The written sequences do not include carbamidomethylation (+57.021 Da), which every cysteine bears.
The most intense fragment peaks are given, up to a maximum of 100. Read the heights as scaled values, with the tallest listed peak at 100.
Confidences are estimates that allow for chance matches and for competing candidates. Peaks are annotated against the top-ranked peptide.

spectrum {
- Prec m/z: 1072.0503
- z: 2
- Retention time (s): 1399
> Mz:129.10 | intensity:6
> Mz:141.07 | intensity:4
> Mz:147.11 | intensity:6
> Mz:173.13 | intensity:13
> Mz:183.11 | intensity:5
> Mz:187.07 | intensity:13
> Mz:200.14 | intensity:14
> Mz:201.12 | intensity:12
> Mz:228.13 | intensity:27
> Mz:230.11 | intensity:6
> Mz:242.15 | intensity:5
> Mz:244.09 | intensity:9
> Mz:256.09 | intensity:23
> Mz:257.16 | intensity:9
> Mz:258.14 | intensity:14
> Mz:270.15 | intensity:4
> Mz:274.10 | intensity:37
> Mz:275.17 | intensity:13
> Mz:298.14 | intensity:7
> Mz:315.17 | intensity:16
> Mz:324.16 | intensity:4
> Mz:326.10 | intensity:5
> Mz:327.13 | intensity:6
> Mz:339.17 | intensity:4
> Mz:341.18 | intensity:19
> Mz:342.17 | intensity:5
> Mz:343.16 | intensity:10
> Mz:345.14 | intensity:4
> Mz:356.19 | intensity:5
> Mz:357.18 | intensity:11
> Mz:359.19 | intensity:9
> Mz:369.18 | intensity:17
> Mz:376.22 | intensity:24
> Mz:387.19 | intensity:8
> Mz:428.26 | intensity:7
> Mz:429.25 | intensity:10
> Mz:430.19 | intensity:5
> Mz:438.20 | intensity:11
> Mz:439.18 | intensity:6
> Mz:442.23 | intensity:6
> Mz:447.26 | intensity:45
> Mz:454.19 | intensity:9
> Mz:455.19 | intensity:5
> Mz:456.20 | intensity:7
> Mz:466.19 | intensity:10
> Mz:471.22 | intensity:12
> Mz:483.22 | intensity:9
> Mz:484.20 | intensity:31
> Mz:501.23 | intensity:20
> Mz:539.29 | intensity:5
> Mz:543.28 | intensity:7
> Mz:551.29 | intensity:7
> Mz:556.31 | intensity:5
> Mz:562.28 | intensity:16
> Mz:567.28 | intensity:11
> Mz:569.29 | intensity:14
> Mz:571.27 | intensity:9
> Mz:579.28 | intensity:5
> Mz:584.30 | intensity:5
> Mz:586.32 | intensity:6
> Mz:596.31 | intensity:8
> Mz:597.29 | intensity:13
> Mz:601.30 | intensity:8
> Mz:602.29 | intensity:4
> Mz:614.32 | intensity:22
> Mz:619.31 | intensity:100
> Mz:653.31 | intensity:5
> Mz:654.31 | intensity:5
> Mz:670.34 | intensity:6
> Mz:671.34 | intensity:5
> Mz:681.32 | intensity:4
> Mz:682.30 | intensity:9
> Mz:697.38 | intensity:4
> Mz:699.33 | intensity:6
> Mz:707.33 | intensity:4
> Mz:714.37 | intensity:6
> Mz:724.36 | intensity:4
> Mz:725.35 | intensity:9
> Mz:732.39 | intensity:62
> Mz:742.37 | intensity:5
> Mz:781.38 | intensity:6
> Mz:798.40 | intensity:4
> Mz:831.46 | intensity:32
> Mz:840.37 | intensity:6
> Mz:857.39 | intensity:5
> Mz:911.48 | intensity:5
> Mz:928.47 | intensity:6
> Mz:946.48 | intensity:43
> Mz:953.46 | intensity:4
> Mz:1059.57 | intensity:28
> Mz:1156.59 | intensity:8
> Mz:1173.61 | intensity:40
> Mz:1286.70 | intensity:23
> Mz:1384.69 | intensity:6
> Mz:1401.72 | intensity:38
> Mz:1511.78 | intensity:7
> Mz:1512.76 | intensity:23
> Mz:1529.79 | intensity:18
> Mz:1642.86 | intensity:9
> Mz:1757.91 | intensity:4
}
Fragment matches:
ion	m/z
y1 +K	147.11
y2 +Q	275.17
y3 +T	376.22
y4 +A	447.26
y5 +D	562.28
y6 +G	619.31
y7 +I	732.39
y8 +V	831.46
y9 +D	946.48
y10 +L	1059.57
y11 +N	1173.61
y12 +L	1286.70
y13 +D	1401.72
y14 +Q	1529.79
y15 +L	1642.86
b2 +AD	187.07
b3 +S	274.10
b4 +L	387.19
b5 +N	501.23
b6 +L	614.32
b8 +QD	857.39
y1-H2O	129.10
y2-H2O	257.16
y2-NH3	258.14
y3-NH3	359.19
y4-H2O	429.25
y6-H2O	601.30
y7-H2O	714.37
y9-H2O	928.47
y11-NH3	1156.59
y13-NH3	1384.69
y14-H2O	1511.78
y14-NH3	1512.76
b3-H2O	256.09
b4-H2O	369.18
b5-H2O	483.22
b5-NH3	484.20
b6-H2O	596.31
b6-NH3	597.29
b7-H2O	724.36
b7-NH3	725.35
b8-NH3	840.37
b9-NH3	953.46
a6	586.32
SL-CO internal	173.13
SL-H2O internal	183.11
LN-CO internal	200.14
SL internal	201.12
LN internal	228.13
TQ internal	230.11
LQ internal	242.15
QD internal	244.09
SLN internal	315.17
DLN internal	343.16
GDAT internal	345.14
NLQ internal	356.19
LQD internal	357.18
NLDV internal	442.23
NLQD internal	471.22
Putative peptide: ADSLNLQDLNLDVIGDATQK - 35%; or ADSLNLQDLNLDVLGDATQK - 30%; or ADSLNLQDLNIDVLGDATQK - 30%
Neutral mass: 2142.086 Da

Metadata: Sample organism: Vibrio cholerae O1 biovar El Tor str. N16961. Sample details: strain: N16961; material: membrane fraction; fraction: gel band 10. The protease used was trypsin. MS instrument: Orbitrap Fusion Lumos.